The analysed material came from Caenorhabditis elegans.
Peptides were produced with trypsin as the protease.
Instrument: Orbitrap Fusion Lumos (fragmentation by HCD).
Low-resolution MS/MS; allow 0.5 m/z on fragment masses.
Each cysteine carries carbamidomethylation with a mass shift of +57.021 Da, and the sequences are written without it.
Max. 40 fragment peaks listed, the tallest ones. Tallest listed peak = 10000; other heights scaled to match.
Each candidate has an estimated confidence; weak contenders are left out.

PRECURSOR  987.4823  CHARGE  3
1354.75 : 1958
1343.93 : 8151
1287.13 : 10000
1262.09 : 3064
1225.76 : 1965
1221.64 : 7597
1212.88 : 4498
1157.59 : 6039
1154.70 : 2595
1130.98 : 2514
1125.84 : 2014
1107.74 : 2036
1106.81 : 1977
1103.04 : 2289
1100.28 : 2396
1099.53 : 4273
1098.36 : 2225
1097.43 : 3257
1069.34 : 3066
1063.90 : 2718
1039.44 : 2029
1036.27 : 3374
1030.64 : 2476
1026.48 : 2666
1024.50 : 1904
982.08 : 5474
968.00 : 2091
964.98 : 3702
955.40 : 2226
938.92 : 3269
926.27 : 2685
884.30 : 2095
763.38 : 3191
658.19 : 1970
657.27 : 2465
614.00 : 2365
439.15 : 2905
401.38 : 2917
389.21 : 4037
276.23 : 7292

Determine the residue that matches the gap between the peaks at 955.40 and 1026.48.
Spacing 71.08 -> alanine (A), residue mass 71.04.

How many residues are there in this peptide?
Its length is 26 residues.

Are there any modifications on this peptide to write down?
No, nothing to report.

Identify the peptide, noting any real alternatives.
FKLMQDLDDAQSDVEKAAAQVAFYEK
Assignment confidence: very strong

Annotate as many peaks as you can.
276.23 b(2) or y(2) | 1099.53 y(20)(2+) | 389.21 b(3) | 1097.43 y(10) | 763.38 b(6) | 1262.09 b(23)(2+) | 439.15 y(3) | 1026.48 y(9) | 657.27 y(5) | 1103.04 b(20)(2+) | 955.40 y(8) | 1098.36 y(10) isotope | 884.30 y(7) | 968.00 b(17)(2+) | 1039.44 b(19)(2+) | 1225.76 y(11) | 1354.75 y(12)

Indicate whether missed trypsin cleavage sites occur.
Yes; the enzyme missed 2, after K2 and K16.